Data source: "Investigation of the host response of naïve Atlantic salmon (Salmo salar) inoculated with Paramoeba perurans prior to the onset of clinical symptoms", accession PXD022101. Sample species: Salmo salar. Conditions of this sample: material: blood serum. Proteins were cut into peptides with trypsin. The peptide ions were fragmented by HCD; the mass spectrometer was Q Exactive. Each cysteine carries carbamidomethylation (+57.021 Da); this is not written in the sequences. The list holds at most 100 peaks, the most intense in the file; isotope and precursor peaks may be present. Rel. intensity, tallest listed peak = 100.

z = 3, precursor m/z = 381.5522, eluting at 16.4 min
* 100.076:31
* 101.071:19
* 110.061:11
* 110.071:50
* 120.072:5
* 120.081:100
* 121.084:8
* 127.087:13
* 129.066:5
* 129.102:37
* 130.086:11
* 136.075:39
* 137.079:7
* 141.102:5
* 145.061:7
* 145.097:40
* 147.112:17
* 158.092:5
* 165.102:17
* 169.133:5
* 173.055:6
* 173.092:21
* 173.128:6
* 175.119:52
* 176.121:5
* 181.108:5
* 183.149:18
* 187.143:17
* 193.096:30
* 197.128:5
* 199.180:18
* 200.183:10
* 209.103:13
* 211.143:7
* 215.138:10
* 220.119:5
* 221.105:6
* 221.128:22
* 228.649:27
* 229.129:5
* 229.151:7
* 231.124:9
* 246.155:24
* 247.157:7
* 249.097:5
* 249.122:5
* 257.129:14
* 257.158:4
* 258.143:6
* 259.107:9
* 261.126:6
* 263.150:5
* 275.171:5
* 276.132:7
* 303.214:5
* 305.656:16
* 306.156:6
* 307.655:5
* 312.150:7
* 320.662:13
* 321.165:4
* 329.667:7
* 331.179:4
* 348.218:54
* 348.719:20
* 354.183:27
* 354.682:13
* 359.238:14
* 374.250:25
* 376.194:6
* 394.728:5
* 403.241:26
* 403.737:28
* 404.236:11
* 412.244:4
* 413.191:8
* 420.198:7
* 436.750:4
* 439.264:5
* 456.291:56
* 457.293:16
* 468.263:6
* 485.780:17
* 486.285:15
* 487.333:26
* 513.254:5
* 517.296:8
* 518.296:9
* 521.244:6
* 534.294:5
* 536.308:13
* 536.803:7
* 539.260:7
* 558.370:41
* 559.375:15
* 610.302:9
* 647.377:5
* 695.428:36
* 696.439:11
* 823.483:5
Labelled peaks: 120.081 is immonium F | 348.218 is y6++ | 175.119 is y1 | 110.071 is immonium H | 558.370 is y5 | 145.097 is a2 | 695.428 is y6 | 403.737 is y7-NH3++ | 487.333 is y4 | 374.250 is y3 | 173.092 is b2 | 348.719 is y6++ M+1 | 101.071 is immonium Q | 485.780 is y8++ | 559.375 is y5 M+1 | 486.285 is y8++ M+1 | 536.308 is y9++ | 404.236 is y7-NH3++ M+1 | 413.191 is internal FQH | 121.084 is immonium F M+1 | 376.194 is b7-H2O++ | 158.092 is y1-NH3 | 303.214 is y2 | 823.483 is y7 | 176.121 is y1 M+1 | 412.244 is y7++
First choice: ATFQHAIAKR [almost certain]
Modifications: none
Elemental formula: C51H83N17O13
Calculated mass: 1141.6356 Da
Precursor mass error: -0.7 ppm
Intensity explained: 43%
Cleavages seen: 9 of 9
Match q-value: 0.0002
Protein match: Albumin 2 (alb2, Q03156)
Precursor neutral mass: 1141.635 Da
Residues the ladder does not order: none